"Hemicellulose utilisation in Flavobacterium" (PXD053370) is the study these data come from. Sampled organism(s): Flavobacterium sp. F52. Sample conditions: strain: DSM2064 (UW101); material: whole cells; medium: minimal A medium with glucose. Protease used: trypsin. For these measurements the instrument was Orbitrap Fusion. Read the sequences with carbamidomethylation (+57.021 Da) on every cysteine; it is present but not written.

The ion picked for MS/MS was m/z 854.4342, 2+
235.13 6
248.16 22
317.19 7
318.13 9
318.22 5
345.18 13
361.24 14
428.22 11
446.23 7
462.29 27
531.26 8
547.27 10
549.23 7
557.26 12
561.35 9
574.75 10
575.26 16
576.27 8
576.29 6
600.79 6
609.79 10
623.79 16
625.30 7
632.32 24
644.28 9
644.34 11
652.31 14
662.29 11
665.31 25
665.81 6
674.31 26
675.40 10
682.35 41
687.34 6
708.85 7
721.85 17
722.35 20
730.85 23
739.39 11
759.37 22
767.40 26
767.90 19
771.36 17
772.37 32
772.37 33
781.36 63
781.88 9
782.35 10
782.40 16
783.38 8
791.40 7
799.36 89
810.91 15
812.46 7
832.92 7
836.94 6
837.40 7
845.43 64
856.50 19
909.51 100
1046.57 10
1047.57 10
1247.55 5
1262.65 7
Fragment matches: 248.16 = y2, 345.18 = b4, 361.24 = y3, 428.22 = b5-H2O, 446.23 = b5, 462.29 = y4, 547.27 = a6, 557.26 = b6-H2O, 561.35 = y5, 575.26 = b6, 623.79 = b12²⁺, 644.28 = b7-H2O, 662.29 = b7, 665.31 = b13-H2O²⁺, 665.81 = b13-NH3²⁺, 674.31 = b13²⁺, 675.40 = y6, 682.35 = y12²⁺, 721.85 = b14-H2O²⁺, 722.35 = b14-NH3²⁺, 730.85 = b14²⁺, 767.40 = y14²⁺, 771.36 = a8, 772.37 = b15-H2O²⁺, 799.36 = b8, 810.91 = y15²⁺, 812.46 = y7, 845.43 = parent-H2O²⁺, 909.51 = y8, 1046.57 = y9, 1047.57 = y9 isotope, 1262.65 = y11
Top candidate: SSGITESHPHNVTITK
Probability correct: 0.99
Other possibilities: -
Elemental formula: C72H118N22O26 | Cleavages seen: 13 of 15 | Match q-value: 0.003 | Observed mass: 1706.854 Da | Peptide ends: one end was not made by the enzyme | Residues the ladder does not order: G3-I4, T15-K16